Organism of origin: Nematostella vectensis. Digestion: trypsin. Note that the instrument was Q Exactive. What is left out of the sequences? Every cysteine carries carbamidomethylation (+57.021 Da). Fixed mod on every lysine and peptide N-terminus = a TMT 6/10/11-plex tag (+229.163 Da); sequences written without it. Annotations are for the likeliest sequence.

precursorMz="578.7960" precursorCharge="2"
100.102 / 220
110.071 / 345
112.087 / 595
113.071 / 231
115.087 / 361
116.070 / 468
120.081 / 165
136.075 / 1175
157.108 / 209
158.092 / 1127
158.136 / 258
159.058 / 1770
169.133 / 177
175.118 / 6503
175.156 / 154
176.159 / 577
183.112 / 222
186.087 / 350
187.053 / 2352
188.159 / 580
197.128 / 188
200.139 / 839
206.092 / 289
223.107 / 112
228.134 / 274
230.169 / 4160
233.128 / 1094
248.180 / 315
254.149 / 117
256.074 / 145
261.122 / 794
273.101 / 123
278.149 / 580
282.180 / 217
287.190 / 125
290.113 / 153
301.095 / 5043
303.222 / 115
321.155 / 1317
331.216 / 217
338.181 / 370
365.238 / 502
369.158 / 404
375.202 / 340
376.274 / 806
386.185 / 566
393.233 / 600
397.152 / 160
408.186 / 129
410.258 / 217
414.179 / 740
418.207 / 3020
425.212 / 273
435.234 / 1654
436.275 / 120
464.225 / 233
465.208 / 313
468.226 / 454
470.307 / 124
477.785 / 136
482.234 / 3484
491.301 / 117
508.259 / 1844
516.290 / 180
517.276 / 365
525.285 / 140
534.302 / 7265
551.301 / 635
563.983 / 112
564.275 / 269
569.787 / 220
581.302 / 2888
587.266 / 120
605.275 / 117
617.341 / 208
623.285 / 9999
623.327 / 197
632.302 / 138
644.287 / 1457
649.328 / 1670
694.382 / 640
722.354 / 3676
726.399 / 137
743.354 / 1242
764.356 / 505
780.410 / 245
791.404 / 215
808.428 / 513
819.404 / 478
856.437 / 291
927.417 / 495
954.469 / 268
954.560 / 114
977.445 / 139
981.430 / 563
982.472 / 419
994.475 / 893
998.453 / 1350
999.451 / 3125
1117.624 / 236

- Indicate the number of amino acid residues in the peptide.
  It has 7 residues.

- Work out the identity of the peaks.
  175.12: y1
338.18: y2
435.23: y3
534.30: y4
649.33: y5
764.36: y6
393.23: b1
508.26: b2
623.29: b3
722.35: b4
819.40: b5
982.47: b6
157.11: y1-H2O
158.09: y1-NH3
321.16: y2-NH3
418.21: y3-NH3
516.29: y4-H2O
517.28: y4-NH3
632.30: y5-NH3
605.28: b3-H2O
365.24: a1
954.47: a6
569.79: precursor-H2O²⁺
169.13: internal-VP-CO
197.13: internal-VP
233.13: internal-PY-CO
261.12: internal-PY
112.09: R-NH3 immonium
136.08: Y immonium
230.17: whole tag

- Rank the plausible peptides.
  YDDVPYR
Reliability: 99%
Could also be: none

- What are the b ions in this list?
  b1, b2, b3, b4, b5 and b6.